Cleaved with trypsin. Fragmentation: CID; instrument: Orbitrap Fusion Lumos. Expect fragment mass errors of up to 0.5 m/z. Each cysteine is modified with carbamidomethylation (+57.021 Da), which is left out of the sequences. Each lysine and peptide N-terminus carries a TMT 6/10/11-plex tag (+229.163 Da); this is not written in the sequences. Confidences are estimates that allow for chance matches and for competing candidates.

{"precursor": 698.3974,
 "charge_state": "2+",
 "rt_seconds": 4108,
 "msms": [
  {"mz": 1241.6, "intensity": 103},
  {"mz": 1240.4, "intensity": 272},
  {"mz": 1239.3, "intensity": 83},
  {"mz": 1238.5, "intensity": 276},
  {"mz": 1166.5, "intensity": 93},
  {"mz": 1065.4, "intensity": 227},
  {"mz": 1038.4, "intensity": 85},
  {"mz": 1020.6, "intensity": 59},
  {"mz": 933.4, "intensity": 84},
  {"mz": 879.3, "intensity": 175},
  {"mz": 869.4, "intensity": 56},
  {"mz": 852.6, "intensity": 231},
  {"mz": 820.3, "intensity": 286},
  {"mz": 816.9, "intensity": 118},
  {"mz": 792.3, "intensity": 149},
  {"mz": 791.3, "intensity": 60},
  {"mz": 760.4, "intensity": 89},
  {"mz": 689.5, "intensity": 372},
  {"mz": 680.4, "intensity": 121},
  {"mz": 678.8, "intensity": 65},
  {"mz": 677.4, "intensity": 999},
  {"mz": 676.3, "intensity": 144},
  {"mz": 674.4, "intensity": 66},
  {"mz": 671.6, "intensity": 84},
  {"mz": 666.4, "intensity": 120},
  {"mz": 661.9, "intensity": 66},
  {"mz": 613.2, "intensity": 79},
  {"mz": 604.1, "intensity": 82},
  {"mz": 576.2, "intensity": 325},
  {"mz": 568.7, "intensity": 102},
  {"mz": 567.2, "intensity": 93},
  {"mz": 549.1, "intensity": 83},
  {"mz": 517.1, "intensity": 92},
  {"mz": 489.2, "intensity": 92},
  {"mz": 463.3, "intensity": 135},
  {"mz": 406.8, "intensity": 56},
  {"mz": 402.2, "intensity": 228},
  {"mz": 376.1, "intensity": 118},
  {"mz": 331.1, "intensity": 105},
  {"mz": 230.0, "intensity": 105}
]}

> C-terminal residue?
Lysine, K.

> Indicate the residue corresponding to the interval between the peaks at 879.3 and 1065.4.
Observed difference: 186.1. Matching residue: tryptophan (W). Residue mass: 186.1.

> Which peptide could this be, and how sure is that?
* TWSSELSK (confidence 99%)

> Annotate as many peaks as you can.
y(1) +K (376.1); y(2) +S (463.3); y(5) +SEL (792.3); y(6) +S (879.3); y(7) +W (1065.4); b(1) +T (331.1); b(2) +W (517.1); b(3) +S (604.1); b(5) +SE (820.3); b(6) +L (933.4); b(7) +S (1020.6); a(2) (489.2); y(3) or a(3) (576.2); prec-18(2+) (689.5)

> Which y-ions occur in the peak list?
y1, y2, y5, y6 and y7.

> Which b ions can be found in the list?
b1, b2, b3, b5, b6 and b7.

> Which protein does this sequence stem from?
UDP-glucose 6-dehydrogenase (Ugdh, O70475), residues 213 to 220.